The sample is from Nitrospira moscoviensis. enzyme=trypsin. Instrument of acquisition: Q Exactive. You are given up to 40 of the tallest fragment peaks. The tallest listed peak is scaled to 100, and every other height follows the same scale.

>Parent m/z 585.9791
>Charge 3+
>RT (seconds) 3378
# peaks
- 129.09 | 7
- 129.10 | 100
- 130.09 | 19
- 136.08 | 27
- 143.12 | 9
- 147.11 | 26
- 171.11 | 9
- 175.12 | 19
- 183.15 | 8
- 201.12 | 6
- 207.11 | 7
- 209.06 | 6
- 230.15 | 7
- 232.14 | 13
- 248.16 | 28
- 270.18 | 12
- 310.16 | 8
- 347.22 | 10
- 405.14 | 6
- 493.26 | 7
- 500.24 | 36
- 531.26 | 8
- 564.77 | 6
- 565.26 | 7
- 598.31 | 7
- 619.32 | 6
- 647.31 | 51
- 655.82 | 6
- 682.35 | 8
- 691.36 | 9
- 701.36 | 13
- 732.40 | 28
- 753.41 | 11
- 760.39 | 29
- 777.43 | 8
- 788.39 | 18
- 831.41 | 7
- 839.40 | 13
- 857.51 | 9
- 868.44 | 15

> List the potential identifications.
- LRDDFIKDGYSVVTK, probability 99%

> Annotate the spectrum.
129.10: y1-H2O | 647.31: b5 | 500.24: b4 | 760.39: b6 | 248.16: y2 | 732.40: a6 | 136.08: immonium Y | 147.11: y1 | 130.09: y1-NH3 | 868.44: y8 | 753.41: y7 | 347.22: y3 | 230.15: y2-H2O | 493.26: b8-H2O^2 | 201.12: internal VT | 655.82: b11^2 | 619.32: a5

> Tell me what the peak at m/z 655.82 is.
m/z 655.82 = b11^2; the first 11 residues (LRDDFIKDGYS), charge 2+.

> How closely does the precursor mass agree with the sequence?
The m/z should be 585.9807 in theory, so the error is -2.7 ppm.